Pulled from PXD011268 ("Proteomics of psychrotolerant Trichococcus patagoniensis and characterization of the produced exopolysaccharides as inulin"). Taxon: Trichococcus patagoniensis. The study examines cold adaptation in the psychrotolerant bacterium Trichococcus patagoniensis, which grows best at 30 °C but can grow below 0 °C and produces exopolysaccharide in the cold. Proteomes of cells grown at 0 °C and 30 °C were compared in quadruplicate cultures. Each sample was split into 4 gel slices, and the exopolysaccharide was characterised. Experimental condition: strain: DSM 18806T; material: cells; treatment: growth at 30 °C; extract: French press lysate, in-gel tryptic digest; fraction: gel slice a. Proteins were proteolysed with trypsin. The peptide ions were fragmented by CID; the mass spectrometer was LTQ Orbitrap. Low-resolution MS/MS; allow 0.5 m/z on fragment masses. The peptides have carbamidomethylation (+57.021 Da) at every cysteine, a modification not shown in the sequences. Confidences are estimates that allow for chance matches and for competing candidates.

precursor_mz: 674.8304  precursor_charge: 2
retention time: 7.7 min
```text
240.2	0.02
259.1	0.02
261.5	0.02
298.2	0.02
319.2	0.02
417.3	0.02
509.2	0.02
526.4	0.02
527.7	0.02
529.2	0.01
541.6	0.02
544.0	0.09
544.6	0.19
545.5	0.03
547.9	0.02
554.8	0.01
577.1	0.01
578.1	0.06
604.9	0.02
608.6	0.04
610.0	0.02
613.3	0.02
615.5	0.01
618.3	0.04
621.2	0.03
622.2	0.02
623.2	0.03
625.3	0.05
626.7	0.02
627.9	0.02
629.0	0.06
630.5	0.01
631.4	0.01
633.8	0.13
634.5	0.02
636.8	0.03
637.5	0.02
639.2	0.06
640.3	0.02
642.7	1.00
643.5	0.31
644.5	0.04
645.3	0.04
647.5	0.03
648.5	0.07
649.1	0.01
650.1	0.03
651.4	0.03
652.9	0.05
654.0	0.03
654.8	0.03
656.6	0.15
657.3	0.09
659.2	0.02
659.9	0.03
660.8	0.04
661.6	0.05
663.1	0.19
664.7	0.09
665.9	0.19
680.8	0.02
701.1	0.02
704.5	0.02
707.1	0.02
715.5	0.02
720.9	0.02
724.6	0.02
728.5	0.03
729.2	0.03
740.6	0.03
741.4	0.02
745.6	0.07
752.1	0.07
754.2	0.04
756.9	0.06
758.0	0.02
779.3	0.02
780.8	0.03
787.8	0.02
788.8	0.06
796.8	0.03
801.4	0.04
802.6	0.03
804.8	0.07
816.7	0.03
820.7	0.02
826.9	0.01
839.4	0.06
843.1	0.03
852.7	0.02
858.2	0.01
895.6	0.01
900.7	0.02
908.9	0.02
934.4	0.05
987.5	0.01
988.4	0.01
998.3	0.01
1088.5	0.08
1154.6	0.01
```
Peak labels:
prec-H2O++ 665.9
y5 544.0
y10 1088.5
y7 801.4
b6-H2O 659.2
y3 319.2
Proposed peptide: LM[+15.9949]TGEEKPQSGR - fairly confident, 90%
Modified residues: oxidation on M2
Molecular formula: C54H93N17O21S
Error: +0.7 ppm
Matched intensity: 9%
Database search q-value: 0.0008
Protein: Energy-coupling factor transport system ATP-binding protein (C8U37_1058, A0A2T5IMR6)
Position in protein: 346-357
Organism: Trichococcus patagoniensis
Observed mass: 1347.646 Da